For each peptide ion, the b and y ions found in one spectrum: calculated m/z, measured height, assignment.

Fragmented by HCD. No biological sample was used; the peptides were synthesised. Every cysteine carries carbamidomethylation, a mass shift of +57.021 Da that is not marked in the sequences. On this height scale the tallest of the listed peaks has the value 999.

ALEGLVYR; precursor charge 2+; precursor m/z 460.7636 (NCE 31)
mz:175.119 | abundance:383 | annotation:y1
mz:185.128 | abundance:530 | annotation:b2
mz:275.671 | abundance:17 | annotation:y4++
mz:338.182 | abundance:305 | annotation:y2
mz:368.703 | abundance:4 | annotation:y6++
mz:371.193 | abundance:25 | annotation:b4
mz:437.251 | abundance:203 | annotation:y3
mz:484.277 | abundance:12 | annotation:b5
mz:550.335 | abundance:75 | annotation:y4
mz:583.345 | abundance:2 | annotation:b6
mz:607.356 | abundance:659 | annotation:y5
mz:736.399 | abundance:999 | annotation:y6
mz:849.483 | abundance:13 | annotation:y7

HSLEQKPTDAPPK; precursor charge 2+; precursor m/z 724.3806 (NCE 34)
mz:147.113 | abundance:52 | annotation:y1
mz:225.098 | abundance:519 | annotation:b2
mz:244.166 | abundance:321 | annotation:y2
mz:338.182 | abundance:82 | annotation:b3
mz:341.218 | abundance:999 | annotation:y3
mz:412.255 | abundance:482 | annotation:y4
mz:461.243 | abundance:19 | annotation:b8++
mz:467.225 | abundance:164 | annotation:b4
mz:518.757 | abundance:14 | annotation:b9++
mz:527.282 | abundance:19 | annotation:y5
mz:554.275 | abundance:24 | annotation:b10++
mz:595.283 | abundance:165 | annotation:b5
mz:602.801 | abundance:63 | annotation:b11++
mz:651.328 | abundance:35 | annotation:b12++
mz:655.851 | abundance:108 | annotation:y12++
mz:723.378 | abundance:188 | annotation:b6
mz:725.383 | abundance:339 | annotation:y7
mz:820.431 | abundance:26 | annotation:b7
mz:853.478 | abundance:100 | annotation:y8
mz:981.536 | abundance:78 | annotation:y9
mz:1036.506 | abundance:250 | annotation:b9
mz:1107.543 | abundance:322 | annotation:b10
mz:1110.579 | abundance:155 | annotation:y10
mz:1204.596 | abundance:20 | annotation:b11
mz:1223.663 | abundance:210 | annotation:y11
mz:1310.695 | abundance:140 | annotation:y12

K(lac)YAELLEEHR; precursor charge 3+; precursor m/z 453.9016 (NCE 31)
mz:156.593 | abundance:63 | annotation:y2++
mz:175.119 | abundance:360 | annotation:y1
mz:218.116 | abundance:1 | annotation:b3++
mz:221.114 | abundance:39 | annotation:y3++
mz:282.637 | abundance:7 | annotation:b4++
mz:285.635 | abundance:45 | annotation:y4++
mz:312.178 | abundance:468 | annotation:y2
mz:339.179 | abundance:1 | annotation:b5++
mz:342.177 | abundance:119 | annotation:y5++
mz:364.187 | abundance:215 | annotation:b2
mz:398.719 | abundance:108 | annotation:y6++
mz:435.224 | abundance:237 | annotation:b3
mz:441.220 | abundance:435 | annotation:y3
mz:460.242 | abundance:5 | annotation:b7++
mz:463.241 | abundance:41 | annotation:y7++
mz:498.759 | abundance:262 | annotation:y8++
mz:564.266 | abundance:303 | annotation:b4
mz:570.263 | abundance:999 | annotation:y4
mz:580.291 | abundance:106 | annotation:y9++
mz:677.350 | abundance:160 | annotation:b5
mz:683.347 | abundance:457 | annotation:y5
mz:790.435 | abundance:24 | annotation:b6
mz:796.431 | abundance:198 | annotation:y6
mz:919.477 | abundance:1 | annotation:b7
mz:925.474 | abundance:90 | annotation:y7
mz:996.511 | abundance:16 | annotation:y8

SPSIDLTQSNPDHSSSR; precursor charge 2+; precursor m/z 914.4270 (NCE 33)
mz:175.119 | abundance:385 | annotation:y1
mz:185.092 | abundance:399 | annotation:b2
mz:272.124 | abundance:258 | annotation:b3
mz:385.208 | abundance:277 | annotation:b4
mz:436.215 | abundance:281 | annotation:y4
mz:500.235 | abundance:538 | annotation:b5
mz:573.274 | abundance:999 | annotation:y5
mz:722.327 | abundance:185 | annotation:y13++
mz:740.339 | abundance:393 | annotation:b14++
mz:785.354 | abundance:698 | annotation:y7
mz:899.397 | abundance:454 | annotation:y8
mz:986.429 | abundance:624 | annotation:y9
mz:1114.487 | abundance:370 | annotation:y10
mz:1215.535 | abundance:630 | annotation:y11
mz:1328.619 | abundance:490 | annotation:y12
mz:1443.646 | abundance:396 | annotation:y13

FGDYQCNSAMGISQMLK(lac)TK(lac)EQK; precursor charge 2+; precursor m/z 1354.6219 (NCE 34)
mz:147.113 | abundance:145 | annotation:y1
mz:275.171 | abundance:434 | annotation:y2
mz:320.124 | abundance:882 | annotation:b3
mz:404.214 | abundance:290 | annotation:y3
mz:604.330 | abundance:577 | annotation:y4
mz:705.378 | abundance:999 | annotation:y5
mz:905.494 | abundance:662 | annotation:y6
mz:1018.578 | abundance:365 | annotation:y7
mz:1149.618 | abundance:348 | annotation:y8
mz:1364.709 | abundance:336 | annotation:y10